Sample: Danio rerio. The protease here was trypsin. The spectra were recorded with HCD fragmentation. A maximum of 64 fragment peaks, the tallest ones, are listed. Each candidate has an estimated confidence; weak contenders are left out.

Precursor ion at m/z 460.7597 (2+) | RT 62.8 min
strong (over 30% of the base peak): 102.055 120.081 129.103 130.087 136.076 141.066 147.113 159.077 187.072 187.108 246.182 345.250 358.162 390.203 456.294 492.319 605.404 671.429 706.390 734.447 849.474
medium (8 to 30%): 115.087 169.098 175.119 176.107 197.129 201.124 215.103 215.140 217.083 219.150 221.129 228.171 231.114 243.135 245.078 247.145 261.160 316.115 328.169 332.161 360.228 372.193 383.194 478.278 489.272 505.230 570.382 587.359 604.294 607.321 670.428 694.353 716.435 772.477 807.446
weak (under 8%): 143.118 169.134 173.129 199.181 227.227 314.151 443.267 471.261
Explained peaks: 147.11 -> y1+, 246.18 -> y2+, 345.25 -> y3+, 492.32 -> y4+, 605.40 -> y5+, 734.45 -> y6+, 849.47 -> y7+, 187.07 -> b2+, 316.12 -> b3+, 129.10 -> y1-H2O+, 130.09 -> y1-NH3+, 228.17 -> y2-H2O+, 716.44 -> y6-H2O+, 159.08 -> a2+, 215.14 -> internal-EL-CO, 217.08 -> internal-DE-CO, 219.15 -> internal-FV-CO, 243.14 -> internal-EL, 245.08 -> internal-DE, 247.15 -> internal-FV, 261.16 -> internal-LF, 358.16 -> internal-DEL, 360.23 -> internal-LFV, 372.19 -> internal-ELF-H2O, 390.20 -> internal-ELF, 489.27 -> internal-ELFV, 505.23 -> internal-DELF, 102.06 -> immonium E, 120.08 -> immonium F
Candidate: ADELFVVK
Estimated confidence: firm
Formula: C43H69N9O13 | Calculated monoisotopic mass: 919.5015 Da | Matched intensity: 61% | Bond coverage: 7 of 7 | Taxon: Danio rerio | Residues the ladder does not order: none